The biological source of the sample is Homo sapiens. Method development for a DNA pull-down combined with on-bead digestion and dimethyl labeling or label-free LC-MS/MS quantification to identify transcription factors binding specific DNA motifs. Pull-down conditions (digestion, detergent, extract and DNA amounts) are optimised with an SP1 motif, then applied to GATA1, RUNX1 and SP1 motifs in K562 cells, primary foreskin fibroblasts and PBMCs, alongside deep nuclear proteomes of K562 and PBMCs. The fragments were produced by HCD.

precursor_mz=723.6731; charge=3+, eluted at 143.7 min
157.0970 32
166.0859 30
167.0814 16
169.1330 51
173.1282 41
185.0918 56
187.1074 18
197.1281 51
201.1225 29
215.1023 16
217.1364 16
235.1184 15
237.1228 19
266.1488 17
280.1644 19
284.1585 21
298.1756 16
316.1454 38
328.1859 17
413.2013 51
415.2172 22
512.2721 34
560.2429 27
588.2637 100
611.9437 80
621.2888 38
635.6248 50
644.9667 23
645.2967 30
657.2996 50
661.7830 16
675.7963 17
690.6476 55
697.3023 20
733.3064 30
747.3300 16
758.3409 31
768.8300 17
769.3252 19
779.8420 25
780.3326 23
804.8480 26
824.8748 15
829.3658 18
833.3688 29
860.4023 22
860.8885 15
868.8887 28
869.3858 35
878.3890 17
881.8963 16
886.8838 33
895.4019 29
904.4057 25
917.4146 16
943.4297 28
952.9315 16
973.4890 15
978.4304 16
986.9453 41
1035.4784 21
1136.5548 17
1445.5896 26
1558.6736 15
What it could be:
* VPSIDVLC(cam)NEFHTPHDAAF (99%)
Modified residues: carbamidomethylation on C8 | Formula: C97H141N25O30S | Calculated mass: 2167.9997 Da | Stretches of unproven order: C8-F11, H15-A17
Fragment ions: 166.0859 [y1]; 169.1330 [a2]; 197.1281 [b2]; 237.1228 [y2]; 266.1488 [b3-H2O]; 280.1644 [internal PSI-H2O]; 284.1585 [b3]; 298.1756 [internal PSI]; 328.1859 [internal IDV]; 413.2013 [internal PSID]; 415.2172 [internal SIDV]; 512.2721 [b5]; 560.2429 [y5]; 657.2996 [y6]; 690.6476 [y18+++]; 758.3409 [y7]; 779.8420 [y13++]; 829.3658 [y14++]; 886.8838 [y15++]; 895.4019 [y8]; 943.4297 [y16++]; 978.4304 [y17-NH3++]; 986.9453 [y17++]; 1035.4784 [y18++]; 1445.5896 [y12]; 1558.6736 [y13]